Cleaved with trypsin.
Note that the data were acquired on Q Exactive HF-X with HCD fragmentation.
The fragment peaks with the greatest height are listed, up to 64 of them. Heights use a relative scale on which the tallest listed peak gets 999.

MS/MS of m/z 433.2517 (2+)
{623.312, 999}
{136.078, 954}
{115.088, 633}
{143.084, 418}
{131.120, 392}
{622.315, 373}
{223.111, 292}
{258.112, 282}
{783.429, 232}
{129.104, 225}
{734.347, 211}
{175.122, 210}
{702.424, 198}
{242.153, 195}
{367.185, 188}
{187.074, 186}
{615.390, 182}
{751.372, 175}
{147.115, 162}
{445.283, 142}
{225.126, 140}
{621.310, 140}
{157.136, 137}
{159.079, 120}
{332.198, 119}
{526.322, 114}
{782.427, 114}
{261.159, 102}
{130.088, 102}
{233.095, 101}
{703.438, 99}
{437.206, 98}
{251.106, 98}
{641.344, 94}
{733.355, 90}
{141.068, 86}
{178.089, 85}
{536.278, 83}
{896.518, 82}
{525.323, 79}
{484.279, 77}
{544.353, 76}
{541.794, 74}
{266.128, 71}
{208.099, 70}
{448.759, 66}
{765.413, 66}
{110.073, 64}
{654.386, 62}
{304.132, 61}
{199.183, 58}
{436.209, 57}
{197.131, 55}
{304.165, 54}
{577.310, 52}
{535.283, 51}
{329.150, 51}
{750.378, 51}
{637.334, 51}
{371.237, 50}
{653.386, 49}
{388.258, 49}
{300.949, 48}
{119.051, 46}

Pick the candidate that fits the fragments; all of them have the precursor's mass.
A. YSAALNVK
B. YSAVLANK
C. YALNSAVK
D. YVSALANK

Best fit: B

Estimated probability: 0.90
Ions assigned:
- 129.104: y(1)-H2O
- 130.088: y(1)-NH3
- 136.078: Imm-Y
- 147.115: y(1)
- 223.111: a(2)
- 233.095: b(2)-H2O
- 251.106: b(2)
- 261.159: y(2)
- 304.132: b(3)-H2O
- 332.198: y(3)
- 371.237: internal SAVL
- 445.283: y(4)
- 544.353: y(5)
- 615.390: y(6)
- 702.424: y(7)